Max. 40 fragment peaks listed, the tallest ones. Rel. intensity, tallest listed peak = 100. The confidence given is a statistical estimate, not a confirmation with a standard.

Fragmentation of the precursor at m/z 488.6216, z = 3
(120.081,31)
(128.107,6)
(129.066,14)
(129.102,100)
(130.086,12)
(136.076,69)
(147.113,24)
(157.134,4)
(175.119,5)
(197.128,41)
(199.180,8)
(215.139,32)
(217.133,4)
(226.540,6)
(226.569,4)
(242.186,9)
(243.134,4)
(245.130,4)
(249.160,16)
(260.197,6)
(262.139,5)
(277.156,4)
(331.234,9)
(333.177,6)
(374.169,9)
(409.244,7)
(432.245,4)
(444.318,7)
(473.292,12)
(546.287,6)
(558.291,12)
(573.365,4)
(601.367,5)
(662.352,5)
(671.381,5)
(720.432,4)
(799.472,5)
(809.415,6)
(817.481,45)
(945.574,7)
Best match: EIYLKPFEIAIK [0.99]
Modified residues: none
Chemical formula: C72H114N14O18
Calculated mass: 1462.8436 Da
Precursor error: -0.4 ppm
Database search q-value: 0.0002
Source protein: Beta-glucosidase-like glycosyl hydrolase (Ferpe_0440, H9UAN7)
Species: Fervidobacterium pennivorans
Measured neutral mass: 1462.843 Da
Order not fixed by the main ion series: E1-I2, Y3-L4
Fragment annotation: 147.113: y1+; 260.197: y2+; 331.234: y3+; 444.318: y4+; 573.365: y5+; 720.432: y6+; 817.481: y7+; 409.244: y7++; 945.574: y8+; 473.292: y8++; 243.134: b2+; 129.102: y1-H2O+; 130.086: y1-NH3+; 242.186: y2-H2O+; 799.472: y7-H2O+; 215.139: a2+; 217.133: int(PF-CO); 245.130: int(PF); 249.160: int(IY-CO); 277.156: int(IY); 374.169: int(PFE); 558.291: int(PFEIA); 671.381: int(PFEIAI); 120.081: imm F; 136.076: imm Y

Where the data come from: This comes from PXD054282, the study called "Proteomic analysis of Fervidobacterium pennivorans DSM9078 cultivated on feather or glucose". The sample under study is from Fervidobacterium pennivorans DSM 9078. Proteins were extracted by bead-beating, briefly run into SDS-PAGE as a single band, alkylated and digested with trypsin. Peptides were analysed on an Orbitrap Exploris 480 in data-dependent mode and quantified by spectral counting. Conditions of this sample: strain: DSM 9078; genome: CP003260. Proteolysis: trypsin. Spectra from Orbitrap Exploris 480.